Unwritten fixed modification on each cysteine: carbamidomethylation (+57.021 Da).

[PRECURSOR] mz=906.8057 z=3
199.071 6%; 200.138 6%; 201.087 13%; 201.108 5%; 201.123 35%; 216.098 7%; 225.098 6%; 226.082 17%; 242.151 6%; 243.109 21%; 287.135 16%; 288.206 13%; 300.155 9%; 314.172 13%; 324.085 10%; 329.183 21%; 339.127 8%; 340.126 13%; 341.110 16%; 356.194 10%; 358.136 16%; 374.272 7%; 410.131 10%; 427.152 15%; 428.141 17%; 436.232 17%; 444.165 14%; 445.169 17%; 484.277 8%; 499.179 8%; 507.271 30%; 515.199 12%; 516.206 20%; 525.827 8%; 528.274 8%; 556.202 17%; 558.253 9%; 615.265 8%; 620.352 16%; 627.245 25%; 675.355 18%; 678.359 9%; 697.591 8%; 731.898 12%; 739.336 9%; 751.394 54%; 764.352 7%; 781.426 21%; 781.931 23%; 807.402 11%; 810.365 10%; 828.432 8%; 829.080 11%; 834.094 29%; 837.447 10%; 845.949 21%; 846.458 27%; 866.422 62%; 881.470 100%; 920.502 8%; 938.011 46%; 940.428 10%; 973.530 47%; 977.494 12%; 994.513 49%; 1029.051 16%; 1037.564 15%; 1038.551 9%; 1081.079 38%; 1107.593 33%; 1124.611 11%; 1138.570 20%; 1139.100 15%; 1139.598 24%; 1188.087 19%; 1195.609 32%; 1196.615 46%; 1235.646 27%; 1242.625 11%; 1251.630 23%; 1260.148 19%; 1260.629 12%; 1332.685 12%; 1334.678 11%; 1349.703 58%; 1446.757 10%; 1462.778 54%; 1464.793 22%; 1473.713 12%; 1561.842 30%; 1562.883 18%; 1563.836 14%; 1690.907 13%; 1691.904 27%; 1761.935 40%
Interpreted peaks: 201.087 internal-AE; 201.123 b2; 216.098 internal-SQ; 242.151 internal-IQ; 243.109 internal-QN; 287.135 internal-SQA; 300.155 internal-AEV; 314.172 internal-IAE; 329.183 b3; 356.194 internal-IQN; 358.136 internal-QND; 436.232 y3; 445.169 internal-QNDS; 507.271 y4; 558.253 b5; 620.352 y5; 675.355 y11^2+; 731.898 y12^2+; 751.394 y6; 781.426 y13^2+; 781.931 y13^2+ 13C; 837.447 y14-NH3^2+; 845.949 y14^2+; 846.458 y14^2+ 13C; 866.422 y7; 881.470 y15^2+; 938.011 y16^2+; 940.428 b9-NH3; 973.530 y17^2+; 977.494 y8-NH3; 994.513 y8; 1029.051 y18-NH3^2+; 1037.564 y18^2+; 1081.079 y19^2+; 1107.593 y9; 1195.609 y21^2+; 1235.646 y10; 1332.685 y11-NH3; 1349.703 y11; 1462.778 y12; 1561.842 y13; 1690.907 y14; 1761.935 y15
Potential peptides:
#1 SIQNDSQAIAEVLNQLKDMLANFR, probability 99%
Elemental formula: C116H192N34O39S
Precursor mass error: +5.4 ppm
Cleavages seen: 19 of 23
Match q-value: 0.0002
Residues whose order the peaks leave open: S1-I2, N4-D5, N22-R24

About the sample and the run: The biological material was derived from Sus scrofa domesticus. Sample conditions: material: decellularized heart extracellular matrix hydrogel. Digestion: trypsin. MS/MS on Q Exactive HF, fragmentation by HCD.